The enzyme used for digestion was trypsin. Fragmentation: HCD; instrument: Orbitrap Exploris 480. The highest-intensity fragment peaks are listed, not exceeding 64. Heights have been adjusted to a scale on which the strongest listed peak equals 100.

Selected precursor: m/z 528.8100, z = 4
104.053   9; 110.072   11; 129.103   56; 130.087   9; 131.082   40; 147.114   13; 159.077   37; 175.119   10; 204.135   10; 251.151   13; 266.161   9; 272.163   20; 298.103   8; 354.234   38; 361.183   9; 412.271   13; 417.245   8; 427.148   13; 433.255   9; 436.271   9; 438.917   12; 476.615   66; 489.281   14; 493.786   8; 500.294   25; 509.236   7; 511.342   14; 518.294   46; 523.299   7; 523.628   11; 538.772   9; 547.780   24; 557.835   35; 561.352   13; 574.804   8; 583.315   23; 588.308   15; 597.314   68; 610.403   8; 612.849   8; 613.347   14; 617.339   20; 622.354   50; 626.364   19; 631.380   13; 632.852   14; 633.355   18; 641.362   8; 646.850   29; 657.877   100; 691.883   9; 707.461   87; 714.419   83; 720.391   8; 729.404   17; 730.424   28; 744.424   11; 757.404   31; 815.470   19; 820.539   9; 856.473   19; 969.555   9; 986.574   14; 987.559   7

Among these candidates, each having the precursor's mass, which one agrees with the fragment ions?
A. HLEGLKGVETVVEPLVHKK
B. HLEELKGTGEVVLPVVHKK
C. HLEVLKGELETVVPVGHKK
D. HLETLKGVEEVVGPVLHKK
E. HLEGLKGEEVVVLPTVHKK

Answer: B, HLEELKGTGEVVLPVVHKK. In terms of matched b and y ions, the counts are 5 for A, 13 for B, 4 for C, 4 for D and 5 for E.

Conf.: high, 90%
Ions assigned: 707.461 y6; 597.314 b11(2+); 129.103 y1-H2O; 354.234 y6(2+); 646.850 b12(2+); 547.780 b10(2+); 588.308 b11-H2O(2+); 613.347 b17(3+); 511.342 y4; 147.114 y1; 561.352 int(PVVHK); 412.271 y3; 251.151 b2; 110.072 imm. H; 130.087 y1-NH3; 820.539 y7; 433.255 int(PVVH); 538.772 b10-H2O(2+); 610.403 y5; 509.236 b4